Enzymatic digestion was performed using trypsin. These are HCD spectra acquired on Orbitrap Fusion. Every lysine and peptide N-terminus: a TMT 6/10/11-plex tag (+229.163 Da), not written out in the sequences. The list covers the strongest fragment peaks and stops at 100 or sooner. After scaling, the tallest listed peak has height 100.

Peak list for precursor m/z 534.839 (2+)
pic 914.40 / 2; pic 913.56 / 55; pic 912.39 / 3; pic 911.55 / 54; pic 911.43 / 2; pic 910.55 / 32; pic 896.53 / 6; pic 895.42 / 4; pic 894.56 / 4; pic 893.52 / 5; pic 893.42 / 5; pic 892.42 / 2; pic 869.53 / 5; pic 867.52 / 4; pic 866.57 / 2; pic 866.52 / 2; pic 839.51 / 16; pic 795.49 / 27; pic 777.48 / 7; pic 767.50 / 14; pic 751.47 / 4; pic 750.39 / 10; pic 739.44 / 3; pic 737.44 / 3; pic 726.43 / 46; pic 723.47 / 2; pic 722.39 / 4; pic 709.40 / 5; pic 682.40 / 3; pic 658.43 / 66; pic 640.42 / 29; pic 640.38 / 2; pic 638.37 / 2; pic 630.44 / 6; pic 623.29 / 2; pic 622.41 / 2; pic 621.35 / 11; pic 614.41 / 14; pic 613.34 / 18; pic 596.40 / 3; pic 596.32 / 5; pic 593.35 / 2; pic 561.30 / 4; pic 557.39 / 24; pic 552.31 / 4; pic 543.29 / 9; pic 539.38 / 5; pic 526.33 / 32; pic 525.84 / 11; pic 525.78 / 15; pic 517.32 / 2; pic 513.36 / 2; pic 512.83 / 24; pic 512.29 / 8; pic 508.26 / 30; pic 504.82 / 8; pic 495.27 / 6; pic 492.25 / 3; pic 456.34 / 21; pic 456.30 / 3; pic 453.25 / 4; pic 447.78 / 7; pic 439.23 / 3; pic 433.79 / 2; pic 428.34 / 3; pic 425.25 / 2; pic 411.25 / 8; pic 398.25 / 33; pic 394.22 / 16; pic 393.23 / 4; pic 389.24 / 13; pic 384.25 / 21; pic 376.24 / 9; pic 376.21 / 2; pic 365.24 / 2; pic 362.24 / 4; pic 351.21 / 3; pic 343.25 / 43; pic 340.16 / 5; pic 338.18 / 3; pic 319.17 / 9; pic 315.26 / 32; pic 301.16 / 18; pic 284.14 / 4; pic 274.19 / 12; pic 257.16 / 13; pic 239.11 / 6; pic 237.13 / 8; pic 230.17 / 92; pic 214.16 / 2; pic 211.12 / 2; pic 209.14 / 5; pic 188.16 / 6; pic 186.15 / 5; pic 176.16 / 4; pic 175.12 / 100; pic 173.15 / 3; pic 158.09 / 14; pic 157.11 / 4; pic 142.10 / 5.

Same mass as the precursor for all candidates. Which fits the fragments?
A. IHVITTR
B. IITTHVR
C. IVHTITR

B, i.e. IITTHVR. Matched b and y fragment ions: 5 for A, 14 for B and 6 for C.

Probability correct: 99%
Interpreted peaks: 157.11 (y1-H2O); 158.09 (y1-NH3); 175.12 (y1); 209.14 (internal HV-CO); 211.12 (internal TH-CO); 230.17 (cleaved tag); 237.13 (internal HV); 239.11 (internal TH); 257.16 (y2-NH3); 274.19 (y2); 315.26 (a1); 338.18 (internal THV); 340.16 (internal TTH); 343.25 (b1); 389.24 (b5-H2O 2+); 393.23 (y3-H2O); 394.22 (y3-NH3); 398.25 (b5 2+); 411.25 (y3); 428.34 (a2); 439.23 (internal TTHV); 447.78 (b6 2+); 453.25 (internal ITTH); 456.34 (b2); 495.27 (y4-NH3); 512.29 (y4); 525.84 (p-H2O 2+); 526.33 (p-NH3 2+); 539.38 (b3-H2O); 557.39 (b3); 596.32 (y5-NH3); 613.34 (y5); 630.44 (a4); 640.42 (b4-H2O); 658.43 (b4); 709.40 (y6-NH3); 726.43 (y6); 767.50 (a5); 777.48 (b5-H2O); 795.49 (b5); 866.57 (a6); 894.56 (b6)